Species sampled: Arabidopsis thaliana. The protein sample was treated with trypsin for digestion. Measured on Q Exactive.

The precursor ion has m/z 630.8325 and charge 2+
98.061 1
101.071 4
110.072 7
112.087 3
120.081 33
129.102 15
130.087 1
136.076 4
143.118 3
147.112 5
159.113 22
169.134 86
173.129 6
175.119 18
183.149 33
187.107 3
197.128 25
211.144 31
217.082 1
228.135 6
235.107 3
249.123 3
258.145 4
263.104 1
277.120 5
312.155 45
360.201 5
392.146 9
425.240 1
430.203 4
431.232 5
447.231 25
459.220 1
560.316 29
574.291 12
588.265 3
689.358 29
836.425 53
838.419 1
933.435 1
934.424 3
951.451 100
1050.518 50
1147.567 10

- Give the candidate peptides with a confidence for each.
  LPVDFEISGQR (very high)

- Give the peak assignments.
  101.071 [immonium Q]; 112.087 [immonium R-NH3]; 120.081 [immonium F]; 169.134 [PV-CO internal]; 175.119 [y_1+]; 183.149 [a_2+]; 197.128 [PV internal]; 211.144 [b_2+]; 235.107 [DF-CO internal]; 249.123 [FE-CO internal]; 258.145 [ISG internal]; 263.104 [DF internal]; 277.120 [FE internal]; 312.155 [PVD internal]; 360.201 [y_3+]; 392.146 [DFE internal]; 425.240 [b_4+]; 430.203 [y_4-NH3+]; 447.231 [y_4+]; 459.220 [PVDF internal]; 560.316 [y_5+]; 574.291 [y_10++]; 588.265 [PVDFE internal]; 689.358 [y_6+]; 836.425 [y_7+]; 933.435 [y_8-H2O+]; 934.424 [y_8-NH3+]; 951.451 [y_8+]; 1050.518 [y_9+]; 1147.567 [y_10+]

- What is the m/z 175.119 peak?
  m/z 175.119: y_1+, the last residue (R), charge 1+.

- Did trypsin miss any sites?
  No.

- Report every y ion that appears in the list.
  y1, y3, y4, y5, y6, y7, y8, y9 and y10.